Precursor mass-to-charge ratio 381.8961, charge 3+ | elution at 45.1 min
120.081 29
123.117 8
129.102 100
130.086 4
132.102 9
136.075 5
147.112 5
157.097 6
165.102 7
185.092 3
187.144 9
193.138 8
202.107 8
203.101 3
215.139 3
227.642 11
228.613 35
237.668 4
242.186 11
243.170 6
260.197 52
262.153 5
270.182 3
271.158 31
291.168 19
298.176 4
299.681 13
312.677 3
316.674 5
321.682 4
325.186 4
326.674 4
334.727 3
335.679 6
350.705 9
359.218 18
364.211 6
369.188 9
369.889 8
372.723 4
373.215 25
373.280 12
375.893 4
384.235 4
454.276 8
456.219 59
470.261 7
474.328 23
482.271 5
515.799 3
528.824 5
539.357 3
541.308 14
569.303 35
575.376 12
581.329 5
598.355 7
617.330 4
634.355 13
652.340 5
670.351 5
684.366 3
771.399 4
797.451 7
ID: SPRDITTIKL
Probability: 0.99
Monoisotopic mass: 1142.6659 Da | Intensity explained: 45% | Cleavages seen: 8 of 9 | Order not fixed by the main ion series: R3-D4
Peak assignments: 456.219 [b4], 260.197 [y2], 569.303 [b5], 228.613 [b4^2], 474.328 [y4], 541.308 [a5], 575.376 [y5], 373.280 [y3], 242.186 [y2-18], 187.144 [y3^2], 132.102 [y1], 369.188 [int(PRD)], 243.170 [y2-17], 157.097 [a2], 335.679 [b6^2], 652.340 [b6-18], 528.824 [y9^2], 670.351 [b6], 482.271 [int(PRDI)], 237.668 [y4^2], 375.893 [parent-18^3], 771.399 [b7], 326.674 [b6-18^2], 684.366 [int(PRDITT)], 185.092 [b2]

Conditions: Sample organism: Homo sapiens. Conditions of this sample: strain: LP-1; material: cell line MHC class I immunopeptides; extract: sequential acetonitrile elution (mix). Proteolytic digestion was not part of the sample preparation. Mass spectrometer Q Exactive, fragmentation HCD.